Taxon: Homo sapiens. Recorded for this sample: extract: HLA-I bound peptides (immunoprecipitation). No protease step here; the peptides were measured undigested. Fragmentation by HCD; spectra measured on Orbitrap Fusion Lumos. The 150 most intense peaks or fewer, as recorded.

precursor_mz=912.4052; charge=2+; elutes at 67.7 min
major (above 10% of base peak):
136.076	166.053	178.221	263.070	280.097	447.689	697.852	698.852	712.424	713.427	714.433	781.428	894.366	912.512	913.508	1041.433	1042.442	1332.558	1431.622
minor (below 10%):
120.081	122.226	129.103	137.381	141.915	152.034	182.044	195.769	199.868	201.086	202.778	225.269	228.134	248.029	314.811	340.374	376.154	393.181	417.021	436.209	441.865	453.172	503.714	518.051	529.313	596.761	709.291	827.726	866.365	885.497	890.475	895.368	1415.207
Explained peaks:
immonium F: 120.081
immonium Y: 136.076
y1: 166.053
y2-NH3: 263.070
y2: 280.097
y3-NH3: 376.154
y3: 393.181
b8(2+): 447.689
b4: 453.172
b6: 709.291
b8: 894.366
b8 iso1: 895.368
b9: 1041.433
b9 iso1: 1042.442
b11: 1332.558
b12: 1431.622
Peptide call: HDEAQQNAFYQVLNM[+15.9949]
Reliability: 0.99
Competing matches: -
Monoisotopic mass: 1822.7944 Da
Mass error: +0.8 ppm
Bonds covered: 8 of 14
From protein: Immunoglobulin G-binding protein A (spa, P38507)
Location: 39-53
Species: Staphylococcus aureus
Precursor neutral mass: 1822.796 Da
Residues whose order the peaks leave open: H1-A4, N7-A8, Y10-Q11